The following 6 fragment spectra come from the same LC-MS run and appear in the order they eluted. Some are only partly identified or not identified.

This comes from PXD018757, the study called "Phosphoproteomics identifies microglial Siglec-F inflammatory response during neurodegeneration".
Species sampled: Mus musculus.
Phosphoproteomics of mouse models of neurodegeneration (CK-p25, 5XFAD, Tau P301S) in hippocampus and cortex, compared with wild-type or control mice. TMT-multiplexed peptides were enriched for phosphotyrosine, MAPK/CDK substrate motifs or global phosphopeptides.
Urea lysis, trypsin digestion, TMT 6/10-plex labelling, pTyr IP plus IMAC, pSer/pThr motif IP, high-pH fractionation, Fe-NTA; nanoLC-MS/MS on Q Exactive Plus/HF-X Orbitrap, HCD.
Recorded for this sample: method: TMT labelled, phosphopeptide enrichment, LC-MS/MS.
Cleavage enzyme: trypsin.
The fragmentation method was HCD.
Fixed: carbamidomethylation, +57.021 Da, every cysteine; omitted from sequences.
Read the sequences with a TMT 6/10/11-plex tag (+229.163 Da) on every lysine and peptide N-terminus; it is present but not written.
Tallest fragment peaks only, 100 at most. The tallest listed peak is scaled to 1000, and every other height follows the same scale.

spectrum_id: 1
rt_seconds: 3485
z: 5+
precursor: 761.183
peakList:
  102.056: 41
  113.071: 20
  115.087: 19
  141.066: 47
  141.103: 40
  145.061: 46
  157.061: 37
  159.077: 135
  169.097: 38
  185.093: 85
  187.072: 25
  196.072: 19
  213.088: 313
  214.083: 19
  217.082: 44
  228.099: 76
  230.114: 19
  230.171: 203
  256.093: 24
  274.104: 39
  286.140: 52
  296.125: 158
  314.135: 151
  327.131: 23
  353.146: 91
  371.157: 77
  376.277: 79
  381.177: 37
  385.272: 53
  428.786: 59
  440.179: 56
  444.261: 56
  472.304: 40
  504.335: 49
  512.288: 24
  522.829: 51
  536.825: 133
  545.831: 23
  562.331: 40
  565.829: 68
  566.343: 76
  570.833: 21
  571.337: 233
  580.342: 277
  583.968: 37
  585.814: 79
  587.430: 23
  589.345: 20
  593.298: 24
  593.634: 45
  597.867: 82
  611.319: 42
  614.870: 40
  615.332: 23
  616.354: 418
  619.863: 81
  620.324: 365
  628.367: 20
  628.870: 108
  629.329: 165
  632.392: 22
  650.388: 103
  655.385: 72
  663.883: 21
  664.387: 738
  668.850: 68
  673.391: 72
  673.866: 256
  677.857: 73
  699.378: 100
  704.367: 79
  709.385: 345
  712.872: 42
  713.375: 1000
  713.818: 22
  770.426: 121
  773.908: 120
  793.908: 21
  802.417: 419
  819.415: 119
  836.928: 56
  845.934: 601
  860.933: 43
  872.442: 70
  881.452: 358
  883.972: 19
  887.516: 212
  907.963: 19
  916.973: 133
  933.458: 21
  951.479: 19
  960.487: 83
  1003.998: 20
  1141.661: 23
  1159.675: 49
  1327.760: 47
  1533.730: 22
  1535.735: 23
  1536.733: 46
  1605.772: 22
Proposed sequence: KLS[Phospho]SSESPAPDTGSSAASGEADTSRPGTQQK, good, 90%; alternatively KLSS[Phospho]SESPAPDTGSSAASGEADTSRPGTQQK, speculative, 10%
Species: Mus musculus
Labelled peaks, taking the likeliest candidate:
  102.056 Imm-E
  141.066 int(TG-H2O)
  141.103 int(PA-CO)
  145.061 int(GS)
  159.077 int(TG)
  169.097 int(PA)
  185.093 int(SP)
  187.072 int(GE)
  213.088 int(PD)
  217.082 int(SE)
  230.114 int(TQ)
  230.171 intact tag
  256.093 int(DTG-H2O)
  274.104 int(DTG)
  296.125 int(ESP-H2O)
  314.135 int(ESP)
  371.157 int(PDTG)
  376.277 y1
  381.177 int(PAPD)
  385.272 b3-H3PO4++
  428.786 b4-H3PO4++
  444.261 y6++
  472.304 b5-H3PO4++
  504.335 y2
  512.288 b5-H2O++
  536.825 b6-H3PO4++
  565.829 y8++
  580.342 b7-H3PO4++
  585.814 b6++
  587.430 b1
  616.354 y9++
  620.324 b7-H2O++
  628.870 b8-H3PO4++
  629.329 b7++
  632.392 y3
  664.387 b9-H3PO4++
  668.850 b8-H2O++
  673.866 y10++
  677.857 b8++
  704.367 b9-H2O++
  709.385 y11++
  713.375 b9++
  770.426 b11-H3PO4++
  773.908 y12++
  793.908 y13-NH3++
  802.417 y13++
  819.415 b11++
  836.928 y14-H2O++
  845.934 y14++
  860.933 b12-H2O++
  872.442 y15-H2O++
  881.452 y15++
  887.516 y6
  907.963 y16-H2O++
  916.973 y16++
  933.458 b14-NH3++
  951.479 y17-H2O++
  960.487 y17++
  1003.998 y18++
  1159.675 b7-H3PO4
  1327.760 b9-H3PO4

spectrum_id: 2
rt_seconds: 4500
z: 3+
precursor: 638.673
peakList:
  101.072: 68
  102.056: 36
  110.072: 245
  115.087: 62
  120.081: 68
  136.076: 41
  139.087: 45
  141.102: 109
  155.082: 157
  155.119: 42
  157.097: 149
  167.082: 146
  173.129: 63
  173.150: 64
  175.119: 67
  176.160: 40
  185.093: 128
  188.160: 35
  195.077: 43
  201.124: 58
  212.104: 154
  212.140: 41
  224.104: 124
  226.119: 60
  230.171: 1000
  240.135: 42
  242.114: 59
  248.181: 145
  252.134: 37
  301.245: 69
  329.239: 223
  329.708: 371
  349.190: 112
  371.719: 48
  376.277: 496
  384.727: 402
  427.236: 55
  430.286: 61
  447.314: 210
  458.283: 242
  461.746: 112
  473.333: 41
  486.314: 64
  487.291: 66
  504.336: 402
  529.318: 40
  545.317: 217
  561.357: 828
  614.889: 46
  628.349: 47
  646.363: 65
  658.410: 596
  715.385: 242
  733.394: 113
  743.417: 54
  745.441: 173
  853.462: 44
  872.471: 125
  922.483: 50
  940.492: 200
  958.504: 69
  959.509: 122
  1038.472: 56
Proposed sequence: VESTSVGS[Phospho]ISPGGAK, tentative, 50%; alternatively VESTS[Phospho]VGSISPGGAK, speculative, 35%; alternatively VEST[Phospho]SVGSISPGGAK, speculative, 10%
Species: Mus musculus
Labelled peaks, taking the likeliest candidate:
  102.056 Imm-E
  155.082 int(PG)
  157.097 int(VG)
  167.082 int(SP-H2O)
  173.129 int(IS-CO)
  185.093 int(SP)
  201.124 int(IS)
  212.104 int(PGG)
  224.104 int(SPG-H2O)
  230.171 intact tag
  242.114 int(SPG)
  301.245 a1
  329.239 b1
  329.708 y5++
  376.277 y1
  430.286 a2
  447.314 y2
  458.283 b2
  504.336 y3
  545.317 b3
  561.357 y4
  628.349 b4-H2O
  646.363 b4
  658.410 y5
  715.385 b5-H2O
  733.394 b5
  745.441 y6
  958.504 b8-H3PO4
  1038.472 b8-H2O

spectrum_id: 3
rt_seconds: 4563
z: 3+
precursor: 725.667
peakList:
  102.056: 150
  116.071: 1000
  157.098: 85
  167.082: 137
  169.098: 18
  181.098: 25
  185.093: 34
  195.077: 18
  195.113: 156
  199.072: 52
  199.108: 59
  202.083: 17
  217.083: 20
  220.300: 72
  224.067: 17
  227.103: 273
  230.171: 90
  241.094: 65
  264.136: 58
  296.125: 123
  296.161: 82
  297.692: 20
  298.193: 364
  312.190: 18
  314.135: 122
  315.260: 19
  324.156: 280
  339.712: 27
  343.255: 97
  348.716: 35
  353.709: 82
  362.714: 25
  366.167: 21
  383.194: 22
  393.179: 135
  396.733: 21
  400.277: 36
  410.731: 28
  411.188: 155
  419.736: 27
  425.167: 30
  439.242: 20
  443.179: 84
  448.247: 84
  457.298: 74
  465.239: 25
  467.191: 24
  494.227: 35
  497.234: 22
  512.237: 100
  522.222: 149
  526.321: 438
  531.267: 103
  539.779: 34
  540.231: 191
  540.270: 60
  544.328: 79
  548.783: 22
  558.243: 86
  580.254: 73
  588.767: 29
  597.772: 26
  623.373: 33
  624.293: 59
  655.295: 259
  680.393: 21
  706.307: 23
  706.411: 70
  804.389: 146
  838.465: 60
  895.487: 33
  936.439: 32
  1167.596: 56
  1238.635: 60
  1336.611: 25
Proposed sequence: LGGS[Phospho]PTNGNSAAPSPPESEP, firm, 99%
Species: Mus musculus
Labelled peaks:
  102.056 Imm-E
  116.071 y1
  157.098 int(PS-CO)
  167.082 int(PS-H2O)
  169.098 int(AP)
  181.098 int(PT-H2O)
  185.093 int(PS)
  195.113 int(PP)
  199.072 int(ES-H2O)
  199.108 int(PT)
  202.083 int(NS)
  217.083 int(ES)
  227.103 y2-H2O
  230.171 intact tag
  314.135 y3-H2O
  315.260 a1
  324.156 int(PPE)
  343.255 b1
  400.277 b2
  411.188 int(SPPE)
  443.179 y4-H2O
  457.298 b3
  526.321 b4-H3PO4
  540.231 y5-H2O
  558.243 y5
  623.373 b5-H3PO4
  624.293 b4
  655.295 y6
  804.389 b6-H2O
  838.465 b7-H3PO4
  895.487 b8-H3PO4
  936.439 b7
  1167.596 b11-H3PO4
  1238.635 b12-H3PO4
  1336.611 b12

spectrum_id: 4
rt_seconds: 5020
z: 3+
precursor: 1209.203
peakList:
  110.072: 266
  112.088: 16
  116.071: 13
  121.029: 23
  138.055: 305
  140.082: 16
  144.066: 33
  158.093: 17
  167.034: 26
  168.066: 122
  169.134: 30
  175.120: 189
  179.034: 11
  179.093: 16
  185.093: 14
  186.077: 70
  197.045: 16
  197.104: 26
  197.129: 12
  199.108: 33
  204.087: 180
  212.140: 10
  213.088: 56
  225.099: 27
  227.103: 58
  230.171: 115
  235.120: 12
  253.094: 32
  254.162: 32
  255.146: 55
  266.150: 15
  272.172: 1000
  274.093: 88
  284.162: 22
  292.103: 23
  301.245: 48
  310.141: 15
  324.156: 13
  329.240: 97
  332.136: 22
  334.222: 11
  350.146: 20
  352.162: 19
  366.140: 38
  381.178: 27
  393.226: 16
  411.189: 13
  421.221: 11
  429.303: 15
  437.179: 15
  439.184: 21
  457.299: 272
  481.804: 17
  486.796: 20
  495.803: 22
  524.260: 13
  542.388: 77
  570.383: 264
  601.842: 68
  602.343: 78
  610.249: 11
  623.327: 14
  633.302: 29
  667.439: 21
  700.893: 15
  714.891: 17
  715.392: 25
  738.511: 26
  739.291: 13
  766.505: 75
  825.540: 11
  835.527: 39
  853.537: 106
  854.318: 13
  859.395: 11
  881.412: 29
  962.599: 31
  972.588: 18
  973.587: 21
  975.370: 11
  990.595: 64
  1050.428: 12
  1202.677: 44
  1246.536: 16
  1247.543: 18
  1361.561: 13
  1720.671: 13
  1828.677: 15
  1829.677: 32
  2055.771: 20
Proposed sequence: VQIPVSHPDPEPVS[Phospho]DNEDDSYDEEVHDPR, firm, 99%
Species: Mus musculus
Labelled peaks:
  110.072 Imm-H
  112.088 Imm-R-NH3
  158.093 y1-NH3
  169.134 int(PV-CO)
  175.120 y1
  185.093 int(PD-CO)
  197.104 int(SH-CO)
  197.129 int(PV)
  199.108 int(PE-CO)
  213.088 int(PD)
  225.099 int(SH)
  227.103 int(PE)
  230.171 intact tag
  235.120 int(HP)
  253.094 int(HD)
  254.162 y2-H2O
  255.146 y2-NH3
  266.150 int(PVS-H2O)
  272.172 y2
  284.162 int(PVS)
  301.245 a1
  310.141 int(PDP)
  324.156 int(PEP)
  329.240 b1
  350.146 int(HPD)
  352.162 int(VHD)
  421.221 int(PVSH)
  429.303 a2
  437.179 int(SHPD)
  439.184 int(PDPE)
  457.299 b2
  486.796 b7-H2O++
  495.803 b7++
  524.260 y4
  542.388 a3
  570.383 b3
  601.842 b9++
  602.343 b9++ isotope
  623.327 y5
  633.302 int(PVSHPD)
  667.439 b4
  714.891 b11++
  715.392 b11++ isotope
  738.511 a5
  766.505 b5
  825.540 a6
  835.527 b6-H2O
  853.537 b6
  881.412 y7
  962.599 a7
  972.588 b7-H2O
  973.587 b7-H2O isotope
  990.595 b7
  1050.428 y18-H3PO4++
  1202.677 b9
  1246.536 y10
  1247.543 y10 isotope
  1361.561 y11

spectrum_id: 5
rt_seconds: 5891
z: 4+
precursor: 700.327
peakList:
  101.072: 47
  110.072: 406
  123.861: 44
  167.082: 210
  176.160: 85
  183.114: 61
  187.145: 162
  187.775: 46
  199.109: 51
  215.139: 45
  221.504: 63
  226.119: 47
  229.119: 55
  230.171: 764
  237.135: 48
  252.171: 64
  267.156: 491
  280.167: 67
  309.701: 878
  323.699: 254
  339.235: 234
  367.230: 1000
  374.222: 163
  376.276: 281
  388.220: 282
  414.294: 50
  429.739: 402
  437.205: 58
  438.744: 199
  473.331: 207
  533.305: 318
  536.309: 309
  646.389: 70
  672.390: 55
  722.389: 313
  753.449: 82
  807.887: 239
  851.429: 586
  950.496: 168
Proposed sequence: HPS[Phospho]IETLDS[Phospho]PTGSHVEWCK, fair, 70%; alternatively HPS[Phospho]IETLDSPTGS[Phospho]HVEWCK, speculative, 15%; alternatively HPS[Phospho]IETLDSPT[Phospho]GSHVEWCK, speculative, 10%
Species: Mus musculus
Labelled peaks, taking the likeliest candidate:
  110.072 Imm-H
  187.145 int(TL-CO)
  199.109 int(PT)
  215.139 int(TL)
  229.119 int(LD)
  230.171 intact tag
  237.135 int(HV)
  267.156 b3-H3PO4++
  323.699 b4-H3PO4++
  339.235 a1
  367.230 b1
  376.276 y1
  388.220 b5-H3PO4++
  437.205 b5++
  438.744 b6-H3PO4++
  533.305 b3-H3PO4
  536.309 y2
  646.389 b4-H3PO4
  722.389 y3
  851.429 y4
  950.496 y5

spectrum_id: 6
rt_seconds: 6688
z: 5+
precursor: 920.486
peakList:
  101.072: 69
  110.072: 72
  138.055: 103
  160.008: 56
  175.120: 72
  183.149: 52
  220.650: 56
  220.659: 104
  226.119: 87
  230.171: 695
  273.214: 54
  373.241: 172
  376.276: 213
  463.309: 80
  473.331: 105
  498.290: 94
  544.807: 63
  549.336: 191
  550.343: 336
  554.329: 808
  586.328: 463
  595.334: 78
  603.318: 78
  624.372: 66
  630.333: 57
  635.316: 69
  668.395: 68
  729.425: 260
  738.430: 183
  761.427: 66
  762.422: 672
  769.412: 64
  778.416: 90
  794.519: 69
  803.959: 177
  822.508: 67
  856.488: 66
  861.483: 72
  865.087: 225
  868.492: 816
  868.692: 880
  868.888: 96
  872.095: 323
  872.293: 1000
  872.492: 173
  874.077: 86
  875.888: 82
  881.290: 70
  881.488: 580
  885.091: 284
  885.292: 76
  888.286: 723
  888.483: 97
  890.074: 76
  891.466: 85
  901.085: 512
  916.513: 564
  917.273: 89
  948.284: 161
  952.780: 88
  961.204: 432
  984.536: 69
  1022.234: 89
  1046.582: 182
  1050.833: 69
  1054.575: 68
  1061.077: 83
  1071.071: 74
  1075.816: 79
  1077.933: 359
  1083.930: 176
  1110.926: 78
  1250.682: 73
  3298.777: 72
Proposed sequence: M[Oxidation]NQLLSRT[Phospho]PALS[Phospho]PQRPLTTQQPQSGTLKEPDSSK, fair, 80%
Labelled peaks:
  101.072 Imm-Q
  230.171 intact tag
  376.276 y1
  463.309 y2
  544.807 b7++
  550.343 y3
  586.328 b8-H3PO4++
  635.316 b8++
  668.395 b4-CH4SO
  762.422 y5
  803.959 y11++
  891.466 y6
  916.513 y13++
  961.204 y22+++
  1250.682 y19++